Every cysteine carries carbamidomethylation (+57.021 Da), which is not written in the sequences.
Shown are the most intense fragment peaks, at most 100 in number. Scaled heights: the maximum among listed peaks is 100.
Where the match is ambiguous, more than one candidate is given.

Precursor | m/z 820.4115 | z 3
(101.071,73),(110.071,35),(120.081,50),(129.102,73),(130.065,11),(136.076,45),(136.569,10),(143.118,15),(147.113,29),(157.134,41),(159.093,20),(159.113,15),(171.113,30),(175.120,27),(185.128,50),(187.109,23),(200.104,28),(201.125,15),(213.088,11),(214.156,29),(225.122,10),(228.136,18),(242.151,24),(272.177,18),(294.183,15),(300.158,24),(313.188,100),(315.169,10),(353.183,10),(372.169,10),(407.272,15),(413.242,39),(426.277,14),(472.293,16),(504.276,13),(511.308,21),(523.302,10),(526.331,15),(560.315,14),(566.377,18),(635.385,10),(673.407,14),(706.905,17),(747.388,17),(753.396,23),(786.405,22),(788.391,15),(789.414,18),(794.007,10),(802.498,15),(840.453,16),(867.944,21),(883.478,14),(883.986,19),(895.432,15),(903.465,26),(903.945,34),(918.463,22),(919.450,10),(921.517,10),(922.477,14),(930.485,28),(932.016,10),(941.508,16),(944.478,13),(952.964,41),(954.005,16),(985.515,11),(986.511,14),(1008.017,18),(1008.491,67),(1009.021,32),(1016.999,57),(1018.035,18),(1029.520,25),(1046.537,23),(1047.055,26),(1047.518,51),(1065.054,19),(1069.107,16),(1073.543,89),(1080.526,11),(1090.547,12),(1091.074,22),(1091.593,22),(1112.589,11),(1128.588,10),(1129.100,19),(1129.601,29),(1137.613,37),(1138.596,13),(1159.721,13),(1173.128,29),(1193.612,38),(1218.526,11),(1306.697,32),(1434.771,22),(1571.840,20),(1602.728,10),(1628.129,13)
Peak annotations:
y1 +K 147.113
y4 +NHI 511.308
y15(2+) 952.964
y16(2+) +Q 1016.999
y17(2+) +L 1073.543
b2 +LA 185.128
b3 +Q 313.188
b4 +L 426.277
y1-H2O 129.102
y16-NH3(2+) 1008.491
b6-H2O 635.385
b9-NH3(2+) 504.276
a2 157.134
internal AYH 372.169
imm Q 101.071
imm H 110.071
imm F 120.081
imm Y 136.076
Putative peptide: LAQLQVAYHQLFQEYDNHIK picked at isotope +1
Est. probability: 90%
Modified residues: none
Molecular formula: C113H168N30O32
Theoretical neutral mass: 2457.2441 Da
Share of listed intensity explained: 35%
Protein's organism: Homo sapiens

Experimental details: Sample source (organism): Homo sapiens. Protease for the digest: trypsin. Precursors were fragmented using HCD.